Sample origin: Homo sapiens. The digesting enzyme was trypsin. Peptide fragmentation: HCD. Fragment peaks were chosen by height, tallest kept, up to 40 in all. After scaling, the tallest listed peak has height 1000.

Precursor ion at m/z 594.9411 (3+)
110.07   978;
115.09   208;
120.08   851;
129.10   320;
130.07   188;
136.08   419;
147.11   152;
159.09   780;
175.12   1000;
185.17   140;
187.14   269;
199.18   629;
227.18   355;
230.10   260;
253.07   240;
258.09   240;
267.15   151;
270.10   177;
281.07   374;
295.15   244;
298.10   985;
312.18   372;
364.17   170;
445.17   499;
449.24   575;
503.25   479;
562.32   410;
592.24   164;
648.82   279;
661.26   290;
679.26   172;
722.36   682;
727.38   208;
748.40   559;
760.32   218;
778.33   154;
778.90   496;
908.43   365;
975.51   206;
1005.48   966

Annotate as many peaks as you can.
175.12 y1 | 312.18 y2 | 449.24 y3 | 562.32 y4 | 748.40 y5 | 908.43 y6 | 1005.48 y7 | 503.25 y7++ | 298.10 b2 | 445.17 b3 | 592.24 b4 | 679.26 b5 | 778.33 b6 | 295.15 y2-NH3 | 661.26 b5-H2O | 760.32 b6-H2O | 270.10 a2 | 230.10 internal PC[+57.0215]-CO | 258.09 internal PC[+57.0215] | 110.07 immonium H | 120.08 immonium F | 159.09 immonium W

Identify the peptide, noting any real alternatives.
C[+57.0215]HFFSVPC[+57.0215]WLHHR [firm]

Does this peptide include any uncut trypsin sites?
No, none.

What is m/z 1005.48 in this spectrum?
m/z 1005.48 represents y7, namely the last 7 residues (PCWLHHR), charge 1+.

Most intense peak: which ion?
The peak at m/z 175.12 is the ion y1, which here means the last residue (R), charge 1+.

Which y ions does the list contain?
y1, y2, y3, y4, y5, y6 and y7.